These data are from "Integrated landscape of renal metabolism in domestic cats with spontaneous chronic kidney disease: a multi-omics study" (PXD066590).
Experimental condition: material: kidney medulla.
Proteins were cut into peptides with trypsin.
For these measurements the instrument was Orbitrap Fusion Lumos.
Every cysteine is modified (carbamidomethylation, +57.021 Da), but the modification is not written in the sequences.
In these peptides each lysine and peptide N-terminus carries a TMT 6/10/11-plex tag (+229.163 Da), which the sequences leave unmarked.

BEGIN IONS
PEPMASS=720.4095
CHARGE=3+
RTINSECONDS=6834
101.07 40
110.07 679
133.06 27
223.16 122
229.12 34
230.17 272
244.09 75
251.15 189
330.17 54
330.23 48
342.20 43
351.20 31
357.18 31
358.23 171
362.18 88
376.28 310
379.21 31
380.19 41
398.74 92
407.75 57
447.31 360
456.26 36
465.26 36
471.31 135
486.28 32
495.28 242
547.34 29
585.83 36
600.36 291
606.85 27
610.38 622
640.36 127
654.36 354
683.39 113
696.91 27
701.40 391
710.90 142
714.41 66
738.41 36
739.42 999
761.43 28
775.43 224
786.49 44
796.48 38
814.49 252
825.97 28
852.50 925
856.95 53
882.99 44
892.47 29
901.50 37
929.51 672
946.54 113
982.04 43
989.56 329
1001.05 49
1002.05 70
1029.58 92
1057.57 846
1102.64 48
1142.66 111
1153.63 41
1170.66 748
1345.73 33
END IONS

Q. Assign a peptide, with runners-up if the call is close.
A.
- QLETIDQLHLEYAK [0.99]

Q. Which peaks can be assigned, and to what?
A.
101.07	imm Q
110.07	imm H
223.16	int. LH-CO
229.12	int. ID
230.17	tag ion
244.09	int. DQ
251.15	int. LH
330.17	int. TID
330.23	a1
357.18	int. IDQ
358.23	b1
362.18	int. HLE-H2O
376.28	y1
379.21	int. QLH
380.19	int. HLE
447.31	y2
471.31	b2
486.28	y6-H2O²⁺
495.28	y6²⁺
600.36	b3
606.85	y8-H2O²⁺
610.38	y3
654.36	b9²⁺
683.39	b4-H2O
701.40	b4
710.90	b10²⁺
714.41	precursor-H2O³⁺
739.42	y4
775.43	b11²⁺
786.49	a5
796.48	b5-H2O
814.49	b5
852.50	y5
856.95	b12²⁺
892.47	b13²⁺
901.50	y13²⁺
929.51	b6
989.56	y6
1029.58	a7
1057.57	b7
1102.64	y7
1142.66	a8
1153.63	b8-NH3
1170.66	b8
1345.73	y9

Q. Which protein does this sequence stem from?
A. Actinin alpha 4 (ACTN4, A0ABI8AA22), residues 635 to 648.

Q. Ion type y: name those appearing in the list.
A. y1, y2, y3, y4, y5, y6, y7, y9 and y13.

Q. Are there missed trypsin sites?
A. Missed cleavages: none.